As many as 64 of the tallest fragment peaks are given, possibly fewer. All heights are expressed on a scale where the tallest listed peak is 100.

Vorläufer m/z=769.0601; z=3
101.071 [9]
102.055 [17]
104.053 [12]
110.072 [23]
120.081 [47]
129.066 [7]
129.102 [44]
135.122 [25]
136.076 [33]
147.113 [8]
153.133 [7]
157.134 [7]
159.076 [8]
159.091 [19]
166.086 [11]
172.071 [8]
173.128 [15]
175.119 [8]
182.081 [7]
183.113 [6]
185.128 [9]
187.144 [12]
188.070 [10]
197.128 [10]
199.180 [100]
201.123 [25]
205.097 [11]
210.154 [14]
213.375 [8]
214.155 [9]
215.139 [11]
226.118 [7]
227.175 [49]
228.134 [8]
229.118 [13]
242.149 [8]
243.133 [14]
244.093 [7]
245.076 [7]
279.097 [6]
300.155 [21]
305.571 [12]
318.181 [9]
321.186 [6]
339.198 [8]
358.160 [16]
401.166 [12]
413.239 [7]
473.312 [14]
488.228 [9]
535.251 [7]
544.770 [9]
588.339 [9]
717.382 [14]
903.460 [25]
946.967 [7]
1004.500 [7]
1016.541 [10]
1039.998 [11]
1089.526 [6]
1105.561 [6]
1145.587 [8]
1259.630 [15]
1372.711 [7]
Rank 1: ILADLEDYLNELWEDK(+6)EGK(+6) [confident, 99%]
Mods: a heavy SILAC label on K16 and a heavy SILAC label on K19; Monoisotopic mass: 2304.1564 Da; Precursor error: +0.9 ppm; Bond coverage: 13 of 18; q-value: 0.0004; Protein: Eukaryotic translation initiation factor 3 subunit C (Eif3c, Q8R1B4); Position in protein: 109-127; Species: Mus musculus
What each peak is:
- 102.055: Imm-E
- 135.122: y(1)-H2O
- 136.076: Imm-Y
- 153.133: y(1)
- 157.134: int. LA-CO
- 159.091: Imm-W
- 185.128: int. LA
- 199.180: a(2)
- 201.123: int. DL-CO
- 210.154: y(2)
- 215.139: int. LE-CO
- 227.175: b(2)
- 228.134: int. LN
- 229.118: int. DL
- 243.133: int. LE
- 244.093: int. NE
- 245.076: int. ED
- 279.097: int. DY
- 300.155: int. LAD
- 321.186: y(3)-H2O
- 339.198: y(3)
- 358.160: int. DLE
- 413.239: b(4)
- 473.312: y(4)
- 588.339: y(5)
- 717.382: y(6)
- 903.460: y(7)
- 946.967: y(15)(2+)
- 1016.541: y(8)
- 1039.998: y(17)(2+)
- 1145.587: y(9)
- 1259.630: y(10)
- 1372.711: y(11)

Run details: Organism: Mus musculus. Conditions of this sample: treatment: pulsed SILAC heavy lysine diet. Proteolytic enzyme: trypsin. Fragmentation type: HCD.